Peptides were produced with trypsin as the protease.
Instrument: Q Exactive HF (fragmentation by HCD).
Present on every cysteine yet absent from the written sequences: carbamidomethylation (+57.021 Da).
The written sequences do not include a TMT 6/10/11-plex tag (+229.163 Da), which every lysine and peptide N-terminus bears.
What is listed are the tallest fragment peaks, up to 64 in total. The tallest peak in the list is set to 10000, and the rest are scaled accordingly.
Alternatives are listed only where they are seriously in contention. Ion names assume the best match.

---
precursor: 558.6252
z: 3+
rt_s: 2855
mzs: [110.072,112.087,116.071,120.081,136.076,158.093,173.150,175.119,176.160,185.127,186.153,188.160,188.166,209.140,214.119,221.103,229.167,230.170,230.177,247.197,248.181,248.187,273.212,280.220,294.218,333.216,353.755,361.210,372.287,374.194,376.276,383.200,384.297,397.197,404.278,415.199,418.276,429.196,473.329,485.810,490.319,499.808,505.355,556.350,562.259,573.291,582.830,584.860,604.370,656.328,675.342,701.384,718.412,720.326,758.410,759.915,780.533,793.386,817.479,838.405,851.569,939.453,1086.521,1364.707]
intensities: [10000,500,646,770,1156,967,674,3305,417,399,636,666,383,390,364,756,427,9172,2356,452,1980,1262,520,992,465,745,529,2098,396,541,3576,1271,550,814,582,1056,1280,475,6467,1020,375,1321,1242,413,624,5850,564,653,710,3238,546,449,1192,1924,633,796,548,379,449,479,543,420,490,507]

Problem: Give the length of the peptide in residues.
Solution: Number of residues: 10.

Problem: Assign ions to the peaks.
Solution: 376.276 (y1+ +K), 473.329 (y2+ +P), 604.370 (y3+ +M), 718.412 (y4+ +N), 817.479 (y5+ +V), 361.210 (b1+ +M), 573.291 (b3+ +PD), 720.326 (b4+ +M(ox)), 429.196 (b5++ +H), 701.384 (y4-NH3+), 656.328 (b4-CH4SO+), 793.386 (b5-CH4SO+), 333.216 (a1+), 110.072 (imm(H)), 230.170 (tag ion)

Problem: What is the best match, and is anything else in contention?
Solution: MPDM(ox)HVNMPK - 0.99
Looks chimeric with: KFTYLGSQDR (3+), giving 175.119 (y1+), 562.259 (y5+), 675.342 (y6+), 838.405 (y7+), 939.453 (y8+), 1086.521 (y9+)